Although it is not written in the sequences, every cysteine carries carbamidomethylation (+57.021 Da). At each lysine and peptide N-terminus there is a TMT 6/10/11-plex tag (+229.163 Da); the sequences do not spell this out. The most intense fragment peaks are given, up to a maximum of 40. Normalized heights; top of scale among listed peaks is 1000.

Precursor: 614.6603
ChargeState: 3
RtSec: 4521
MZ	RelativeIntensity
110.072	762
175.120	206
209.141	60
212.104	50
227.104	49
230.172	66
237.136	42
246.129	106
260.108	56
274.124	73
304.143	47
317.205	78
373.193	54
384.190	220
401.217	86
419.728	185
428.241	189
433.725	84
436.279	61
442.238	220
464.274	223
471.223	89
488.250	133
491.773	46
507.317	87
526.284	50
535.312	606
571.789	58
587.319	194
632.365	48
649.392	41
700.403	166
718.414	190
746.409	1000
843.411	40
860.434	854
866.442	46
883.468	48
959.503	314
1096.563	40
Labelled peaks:
| m/z | ion |
|---|---|
| 175.120 | y(1) +R |
| 401.217 | y(3) +PE |
| 488.250 | y(4) +S |
| 587.319 | y(5) +V |
| 700.403 | y(6) +I |
| 860.434 | y(7) +C |
| 959.503 | y(8) +V |
| 1096.563 | y(9) +H |
| 317.205 | b(1) +S |
| 464.274 | b(2) +F |
| 535.312 | b(3) +A |
| 632.365 | b(4) +P |
| 746.409 | b(5) +N |
| 883.468 | b(6) +H |
| 442.238 | b(6)++ |
| 491.773 | b(7)++ +V |
| 571.789 | b(8)++ +C |
| 384.190 | y(3)-NH3 |
| 471.223 | y(4)-NH3 |
| 843.411 | y(7)-NH3 |
| 866.442 | b(6)-NH3 |
| 433.725 | b(6)-NH3++ |
| 436.279 | a(2) |
| 507.317 | a(3) |
| 718.414 | a(5) |
| 209.141 | internal-HV-CO |
| 212.104 | internal-PN |
| 227.104 | internal-PE |
| 237.136 | internal-HV |
| 246.129 | internal-CI-CO |
| 260.108 | internal-VC |
| 274.124 | internal-CI |
| 373.193 | internal-VCI |
| 110.072 | imm(H) |
| 230.172 | intact tag |
Rank 1: SFAPNHVCIVSPER
Assignment confidence: firm
Calculated mass: 1840.9457 Da; Intensity explained: 93%; Bond coverage: 12 of 13; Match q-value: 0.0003; Protein: CO-methylating acetyl-CoA synthase (Dhaf_2797, B8FXA2); Residues: 508-521; Taxon: Desulfitobacterium hafniense; Measured neutral mass: 1840.959 Da

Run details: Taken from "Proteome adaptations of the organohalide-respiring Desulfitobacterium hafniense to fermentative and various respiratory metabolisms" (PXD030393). The sample derives from Desulfitobacterium hafniense DCB-2. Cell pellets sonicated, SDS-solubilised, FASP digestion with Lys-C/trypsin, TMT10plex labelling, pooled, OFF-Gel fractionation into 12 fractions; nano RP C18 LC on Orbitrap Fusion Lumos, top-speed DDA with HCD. Digestion was done with trypsin. Peptides were fragmented with HCD and the spectra were recorded on Orbitrap Fusion Lumos.